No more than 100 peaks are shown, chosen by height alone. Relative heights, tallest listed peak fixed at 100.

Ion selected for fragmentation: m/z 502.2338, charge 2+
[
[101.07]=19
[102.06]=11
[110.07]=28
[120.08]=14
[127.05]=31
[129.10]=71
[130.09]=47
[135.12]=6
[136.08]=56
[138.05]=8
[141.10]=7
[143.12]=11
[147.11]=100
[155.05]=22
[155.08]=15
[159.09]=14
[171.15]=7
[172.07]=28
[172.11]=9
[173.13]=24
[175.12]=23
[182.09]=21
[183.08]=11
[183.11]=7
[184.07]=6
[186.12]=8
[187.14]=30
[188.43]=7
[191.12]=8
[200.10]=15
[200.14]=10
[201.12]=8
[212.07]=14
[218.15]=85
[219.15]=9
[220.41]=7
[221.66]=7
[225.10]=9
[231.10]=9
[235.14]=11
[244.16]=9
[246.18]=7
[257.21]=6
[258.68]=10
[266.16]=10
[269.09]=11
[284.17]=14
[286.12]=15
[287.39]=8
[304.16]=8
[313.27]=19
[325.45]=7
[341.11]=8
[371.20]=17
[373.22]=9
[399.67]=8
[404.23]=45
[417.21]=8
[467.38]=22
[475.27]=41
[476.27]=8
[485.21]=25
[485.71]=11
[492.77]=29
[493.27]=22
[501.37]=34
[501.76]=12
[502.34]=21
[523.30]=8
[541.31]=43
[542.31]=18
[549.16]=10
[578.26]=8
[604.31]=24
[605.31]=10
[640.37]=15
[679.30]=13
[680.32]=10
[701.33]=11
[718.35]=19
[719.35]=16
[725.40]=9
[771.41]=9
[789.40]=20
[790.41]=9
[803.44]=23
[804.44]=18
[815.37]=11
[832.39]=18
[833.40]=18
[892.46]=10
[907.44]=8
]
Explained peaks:
* 147.11 = y1
* 218.15 = y2
* 404.23 = y3
* 475.27 = y4
* 604.31 = y5
* 718.35 = y6
* 832.39 = y7
* 172.07 = b2
* 286.12 = b3
* 129.10 = y1-18
* 130.09 = y1-17
* 200.14 = y2-18
* 201.12 = y2-17
* 701.33 = y6-17
* 815.37 = y7-17
* 155.05 = b2-17
* 269.09 = b3-17
* 102.06 = imm(E)
* 159.09 = imm(W)
* 219.15 = y2 M+1
* 605.31 = y5 M+1
* 719.35 = y6 M+1
* 833.40 = y7 M+1
Sequence: GNNNEAWAK (near certain)
Calculated mass: 1002.4519 Da
Precursor mass error: +1.1 ppm
Matched intensity: 40%
Cleavages seen: 7 of 8
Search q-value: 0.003
Precursor neutral mass: 1002.453 Da
Order not fixed by the main ion series: G1-N2

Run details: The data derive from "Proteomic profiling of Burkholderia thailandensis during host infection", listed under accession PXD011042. The study's record names Homo sapiens and Burkholderia thailandensis. Experimental condition: extract: total lysate (input); fraction: gel band 9. The digestion used trypsin. What were the spectra measured on? Q Exactive.